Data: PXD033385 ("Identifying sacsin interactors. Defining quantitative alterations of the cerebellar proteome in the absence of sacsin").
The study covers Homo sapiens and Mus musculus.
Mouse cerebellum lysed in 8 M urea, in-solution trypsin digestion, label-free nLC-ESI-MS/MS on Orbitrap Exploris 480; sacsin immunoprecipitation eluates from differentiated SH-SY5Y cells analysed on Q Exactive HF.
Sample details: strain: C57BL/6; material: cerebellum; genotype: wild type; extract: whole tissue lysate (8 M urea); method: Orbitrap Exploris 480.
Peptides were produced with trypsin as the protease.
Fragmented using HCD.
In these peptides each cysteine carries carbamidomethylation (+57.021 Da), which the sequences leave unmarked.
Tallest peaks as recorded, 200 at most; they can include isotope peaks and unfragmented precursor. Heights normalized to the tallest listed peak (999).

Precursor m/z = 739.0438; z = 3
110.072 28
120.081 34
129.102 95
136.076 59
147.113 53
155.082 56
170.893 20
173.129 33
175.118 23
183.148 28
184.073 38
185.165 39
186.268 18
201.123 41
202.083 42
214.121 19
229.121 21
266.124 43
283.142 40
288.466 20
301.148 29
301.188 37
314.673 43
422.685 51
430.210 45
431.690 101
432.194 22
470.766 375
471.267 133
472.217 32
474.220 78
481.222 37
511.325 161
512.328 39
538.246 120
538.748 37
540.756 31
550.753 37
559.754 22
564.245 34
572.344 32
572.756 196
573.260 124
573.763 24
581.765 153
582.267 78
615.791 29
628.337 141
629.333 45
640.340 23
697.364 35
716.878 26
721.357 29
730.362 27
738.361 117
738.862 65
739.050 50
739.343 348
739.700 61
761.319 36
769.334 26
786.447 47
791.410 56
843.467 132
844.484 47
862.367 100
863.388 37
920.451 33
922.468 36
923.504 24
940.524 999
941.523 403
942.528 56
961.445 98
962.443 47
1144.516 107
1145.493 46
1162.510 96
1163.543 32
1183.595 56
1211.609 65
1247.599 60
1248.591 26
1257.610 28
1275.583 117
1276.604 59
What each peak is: [(147.113, "y1 +K"), (301.188, "y3 +GP"), (511.325, "y5 +PI"), (786.447, "y7 +FQ"), (843.467, "y8 +G"), (940.524, "y9 +P"), (470.766, "y9++"), (761.319, "b6"), (862.367, "b7 +T"), (431.690, "b7++"), (961.445, "b8 +V"), (481.222, "b8++"), (538.246, "b9++ +N"), (1162.510, "b10 +S"), (581.765, "b10++"), (1275.583, "b11 +L"), (129.102, "y1-H2O"), (923.504, "y9-NH3"), (422.685, "b7-H2O++"), (472.217, "b8-H2O++"), (1144.516, "b10-H2O"), (1145.493, "b10-NH3"), (572.756, "b10-H2O++"), (1257.610, "b11-H2O"), (1247.599, "a11"), (155.082, "internal-PG"), (173.129, "internal-VT-CO"), (184.073, "internal-NS-H2O"), (201.123, "internal-VT"), (202.083, "internal-NS"), (283.142, "internal-VNS-H2O"), (301.148, "internal-VNS"), (430.210, "internal-PGFQ"), (640.340, "internal-PGFQPI"), (120.081, "immonium F"), (432.194, "b7++ M+1"), (471.267, "y9++ M+1"), (512.328, "y5 M+1"), (538.748, "b9++ M+1"), (573.260, "b10-H2O++ M+1"), (573.763, "b10-H2O++ M+2"), (582.267, "b10++ M+1"), (941.523, "y9 M+1"), (942.528, "y9 M+2"), (962.443, "b8 M+1")]
First choice: M[+15.9949]DDQRVTVNSLPGFQPIGPK (99%)
PTMs: oxidation on M1; Calculated monoisotopic mass: 2214.1103 Da; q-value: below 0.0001; Taxon: Mus musculus; Measured neutral mass: 2214.110 Da; Stretches of unproven order: M1-V6, F14-Q15, P16-I17, G18-P19